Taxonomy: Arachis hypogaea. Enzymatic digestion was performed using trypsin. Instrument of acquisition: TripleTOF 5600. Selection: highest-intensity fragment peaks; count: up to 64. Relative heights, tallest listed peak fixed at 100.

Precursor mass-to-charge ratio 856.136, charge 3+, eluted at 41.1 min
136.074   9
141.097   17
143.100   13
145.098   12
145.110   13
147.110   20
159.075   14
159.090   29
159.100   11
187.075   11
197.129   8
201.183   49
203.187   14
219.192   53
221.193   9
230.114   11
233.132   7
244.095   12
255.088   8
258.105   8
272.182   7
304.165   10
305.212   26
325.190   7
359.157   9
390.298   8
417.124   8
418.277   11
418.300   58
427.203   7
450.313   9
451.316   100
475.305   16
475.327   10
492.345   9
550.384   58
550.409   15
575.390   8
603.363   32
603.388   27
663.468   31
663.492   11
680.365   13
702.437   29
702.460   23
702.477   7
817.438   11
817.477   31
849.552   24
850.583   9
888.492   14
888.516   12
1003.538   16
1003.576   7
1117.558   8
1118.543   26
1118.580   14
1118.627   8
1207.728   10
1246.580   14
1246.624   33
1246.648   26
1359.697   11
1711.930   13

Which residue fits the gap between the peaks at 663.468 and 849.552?
The observed gap, 186.084, agrees with the residue mass of tryptophan (W), 186.079.

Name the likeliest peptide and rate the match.
1) (+304.21)-LGQVDADDQLTGAEWLVK(+304.21) | 0.99

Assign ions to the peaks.
| m/z | ion |
|---|---|
| 159.090 | immonium W |
| 230.114 | internal TGA |
| 244.095 | internal DQ |
| 305.212 | whole tag |
| 359.157 | internal TGAE |
| 390.298 | a1 |
| 417.124 | internal DADD |
| 418.300 | b1 |
| 451.316 | y1 |
| 475.327 | b2 |
| 550.384 | y2 |
| 575.390 | a3 |
| 603.388 | b3 |
| 663.468 | y3 |
| 702.437 | b4 |
| 817.477 | b5 |
| 849.552 | y4 |
| 888.516 | b6 |
| 1003.538 | b7 |
| 1118.580 | b8 |
| 1246.624 | b9 |
| 1359.697 | b10 |

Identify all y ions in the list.
y1, y2, y3 and y4.

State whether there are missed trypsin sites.
Zero.

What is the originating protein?
Dipeptidyl peptidase (Ahy_A08g038010, A0A445BSD1), residues 635 to 652; the same sequence is also encoded elsewhere (other genes: 1).

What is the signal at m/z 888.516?
m/z 888.516: b6, the first 6 residues (LGQVDA), charge 1+.